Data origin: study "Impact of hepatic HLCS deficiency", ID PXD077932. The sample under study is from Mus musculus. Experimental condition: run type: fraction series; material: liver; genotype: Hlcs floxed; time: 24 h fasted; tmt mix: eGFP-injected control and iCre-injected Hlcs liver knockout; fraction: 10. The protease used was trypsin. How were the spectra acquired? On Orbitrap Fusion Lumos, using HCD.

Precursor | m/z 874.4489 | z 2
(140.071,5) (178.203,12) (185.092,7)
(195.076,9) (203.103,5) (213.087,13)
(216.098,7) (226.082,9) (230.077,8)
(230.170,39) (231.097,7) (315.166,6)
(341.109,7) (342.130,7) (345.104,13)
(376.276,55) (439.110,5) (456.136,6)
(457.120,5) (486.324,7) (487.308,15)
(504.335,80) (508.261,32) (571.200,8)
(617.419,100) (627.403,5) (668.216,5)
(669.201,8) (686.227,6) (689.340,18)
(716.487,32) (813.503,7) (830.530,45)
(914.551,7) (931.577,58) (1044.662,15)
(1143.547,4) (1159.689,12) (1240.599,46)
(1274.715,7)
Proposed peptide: ETENDDLTNVIQK[TMT6plex] (prob. 0.99)
Calculated mass: 1746.8839 Da
Error: -0.4 ppm
Matched intensity: 75%
Bond coverage: 10 of 12
Protein's organism: Mus musculus
Observed mass: 1746.883 Da
Order not fixed by the main ion series: E1-T2, E3-N4
Fragment assignments: y(3) = 617.42; y(2) = 504.34; y(6) = 931.58; y(1) = 376.28; y(5) = 830.53; cleaved tag = 230.17; y(4) = 716.49; y(2)-17 = 487.31; y(7) = 1044.66; b(2)-18 = 213.09; NDD internal = 345.10; y(8) = 1159.69; ND internal = 230.08; b(5)-18 = 571.20; y(9) = 1274.72; TN internal = 216.10; y(5)-17 = 813.50; y(6)-17 = 914.55; y(2)-18 = 486.32; b(3)-18 = 342.13; b(2) = 231.10; b(6)-18 = 686.23; TNV internal = 315.17; a(2) = 203.10